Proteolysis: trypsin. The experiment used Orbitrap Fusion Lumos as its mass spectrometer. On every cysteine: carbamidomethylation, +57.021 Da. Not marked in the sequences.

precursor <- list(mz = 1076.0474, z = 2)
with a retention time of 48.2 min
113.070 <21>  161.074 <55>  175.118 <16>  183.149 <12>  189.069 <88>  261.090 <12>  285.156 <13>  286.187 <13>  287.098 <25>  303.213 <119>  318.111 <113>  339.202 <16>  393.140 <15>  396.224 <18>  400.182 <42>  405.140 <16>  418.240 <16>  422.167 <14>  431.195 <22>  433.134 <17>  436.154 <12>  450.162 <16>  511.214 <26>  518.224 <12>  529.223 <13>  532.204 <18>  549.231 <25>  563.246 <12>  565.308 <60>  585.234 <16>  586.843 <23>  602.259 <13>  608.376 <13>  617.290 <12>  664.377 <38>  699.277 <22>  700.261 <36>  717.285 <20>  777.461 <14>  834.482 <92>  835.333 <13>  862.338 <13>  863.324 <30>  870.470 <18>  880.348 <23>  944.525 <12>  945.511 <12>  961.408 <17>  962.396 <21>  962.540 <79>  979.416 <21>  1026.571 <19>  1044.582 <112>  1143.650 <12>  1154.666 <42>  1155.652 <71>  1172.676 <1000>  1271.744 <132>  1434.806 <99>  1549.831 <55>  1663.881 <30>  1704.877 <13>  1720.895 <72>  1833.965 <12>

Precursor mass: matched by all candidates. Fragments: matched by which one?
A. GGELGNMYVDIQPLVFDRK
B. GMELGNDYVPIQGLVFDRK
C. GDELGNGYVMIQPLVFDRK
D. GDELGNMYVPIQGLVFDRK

Candidate B. Matched b and y ions stand at 5 for A, 21 for B, 5 for C and 14 for D.

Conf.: very high
Explained peaks: {"161.074": "a2", "189.069": "b2", "261.090": "int(ME)", "285.156": "int(LGN)", "286.187": "y2-NH3", "287.098": "int(GND)", "303.213": "y2", "318.111": "b3", "339.202": "int(PIQ)", "393.140": "int(NDY)", "396.224": "int(PIQG)", "400.182": "int(LGND)", "418.240": "y3", "431.195": "b4", "450.162": "int(GNDY)", "565.308": "y4", "585.234": "b6-NH3", "586.843": "y10²⁺", "602.259": "b6", "608.376": "int(PIQGLV)", "664.377": "y5", "699.277": "b7-H2O", "700.261": "b7-NH3", "717.285": "b7", "777.461": "y6", "834.482": "y7", "862.338": "b8-H2O", "863.324": "b8-NH3", "880.348": "b8", "944.525": "y8-H2O", "945.511": "y8-NH3", "961.408": "b9-H2O", "962.396": "b9-NH3", "962.540": "y8", "979.416": "b9", "1154.666": "y10-H2O", "1155.652": "y10-NH3", "1172.676": "y10", "1271.744": "y11", "1434.806": "y12", "1549.831": "y13", "1663.881": "y14", "1720.895": "y15"}